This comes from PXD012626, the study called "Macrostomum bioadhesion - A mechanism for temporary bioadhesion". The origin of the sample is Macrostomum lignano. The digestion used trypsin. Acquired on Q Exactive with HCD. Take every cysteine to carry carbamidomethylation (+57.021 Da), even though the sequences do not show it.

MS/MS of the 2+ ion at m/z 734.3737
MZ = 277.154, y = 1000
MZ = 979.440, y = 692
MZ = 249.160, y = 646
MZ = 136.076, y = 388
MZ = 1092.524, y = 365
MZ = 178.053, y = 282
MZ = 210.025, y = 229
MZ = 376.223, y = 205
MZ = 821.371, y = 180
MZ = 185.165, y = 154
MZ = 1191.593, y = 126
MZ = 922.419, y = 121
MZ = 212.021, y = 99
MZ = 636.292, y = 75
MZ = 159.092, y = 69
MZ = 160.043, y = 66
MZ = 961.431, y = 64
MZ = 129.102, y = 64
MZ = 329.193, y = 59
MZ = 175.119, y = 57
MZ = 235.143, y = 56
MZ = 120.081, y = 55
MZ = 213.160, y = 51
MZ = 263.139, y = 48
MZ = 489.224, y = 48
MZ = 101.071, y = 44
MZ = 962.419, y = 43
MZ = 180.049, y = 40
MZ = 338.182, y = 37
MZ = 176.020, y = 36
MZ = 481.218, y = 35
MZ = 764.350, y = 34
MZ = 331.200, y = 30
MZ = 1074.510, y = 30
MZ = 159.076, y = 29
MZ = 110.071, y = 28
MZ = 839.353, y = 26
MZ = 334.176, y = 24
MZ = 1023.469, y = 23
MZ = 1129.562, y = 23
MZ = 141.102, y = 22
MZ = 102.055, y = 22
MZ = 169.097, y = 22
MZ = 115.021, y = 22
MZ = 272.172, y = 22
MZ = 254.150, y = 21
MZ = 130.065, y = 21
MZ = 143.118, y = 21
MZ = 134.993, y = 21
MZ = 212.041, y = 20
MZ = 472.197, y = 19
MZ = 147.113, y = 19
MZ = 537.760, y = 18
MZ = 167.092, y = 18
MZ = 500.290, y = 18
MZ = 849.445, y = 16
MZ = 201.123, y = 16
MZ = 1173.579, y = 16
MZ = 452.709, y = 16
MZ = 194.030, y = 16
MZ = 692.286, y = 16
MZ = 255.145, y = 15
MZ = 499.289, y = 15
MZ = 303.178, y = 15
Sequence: LYVIGTGQFCGPR, confident, 99%
Error: -0.8 ppm
Share of listed intensity explained: 77%
Observed mass: 1466.733 Da
Ion assignments:
  175.119 y_1+
  272.172 y_2+
  329.193 y_3+
  489.224 y_4+
  636.292 y_5+
  764.350 y_6+
  821.371 y_7+
  922.419 y_8+
  979.440 y_9+
  1092.524 y_10+
  1191.593 y_11+
  277.154 b_2+
  376.223 b_3+
  255.145 y_2-NH3+
  472.197 y_4-NH3+
  452.709 y_8-H2O++
  961.431 y_9-H2O+
  962.419 y_9-NH3+
  481.218 y_9-H2O++
  1074.510 y_10-H2O+
  537.760 y_10-H2O++
  1173.579 y_11-H2O+
  249.160 a_2+
  159.076 internal GT
  185.165 internal VI-CO
  213.160 internal VI
  235.143 internal YV-CO
  263.139 internal YV
  101.071 imm Q
  120.081 imm F
  136.076 imm Y